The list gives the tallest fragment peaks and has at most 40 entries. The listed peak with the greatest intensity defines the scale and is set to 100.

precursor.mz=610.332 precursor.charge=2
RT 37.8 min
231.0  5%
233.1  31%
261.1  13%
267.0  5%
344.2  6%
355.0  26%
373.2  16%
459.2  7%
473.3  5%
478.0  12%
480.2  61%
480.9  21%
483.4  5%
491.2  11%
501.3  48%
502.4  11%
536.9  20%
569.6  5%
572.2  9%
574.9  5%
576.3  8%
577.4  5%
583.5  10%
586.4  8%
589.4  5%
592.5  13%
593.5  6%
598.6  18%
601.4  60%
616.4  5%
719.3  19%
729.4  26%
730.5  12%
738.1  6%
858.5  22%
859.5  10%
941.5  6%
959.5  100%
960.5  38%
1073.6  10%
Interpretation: FITEIDKPEK
How sure: secure
Cleavages seen: 8 of 9
Labelled peaks:
y3 +PEK	373.2
y4 +K	501.3
y5 +D	616.4
y6 +I	729.4
y7 +E	858.5
y8 +T	959.5
y8^2+	480.2
y9^2+ +I	536.9
b2 +FI	261.1
b4 +TE	491.2
b6 +ID	719.3
b9 +KPE	1073.6
y4-H2O	483.4
y8-H2O	941.5
b3-H2O	344.2
b4-H2O	473.3
b5-H2O	586.4
a2	233.1
a5	576.3
p-H2O^2+	601.4
y4 iso1	502.4
y6 iso1	730.5
y7 iso1	859.5
y8 iso1	960.5

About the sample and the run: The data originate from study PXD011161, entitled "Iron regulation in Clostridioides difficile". Organism: Clostridioides difficile 050-P50-2011. Experimental condition: material: cells (cytoplasmic proteome); genotype: wild type; treatment: high iron; dose: 15 µM iron; time: exponential growth phase; medium: Clostridium difficile minimal medium (CDMM). Proteolysis: trypsin. How were the spectra acquired? On LTQ Orbitrap Elite, using CID. The fragment scans are low resolution (about ±0.5 m/z).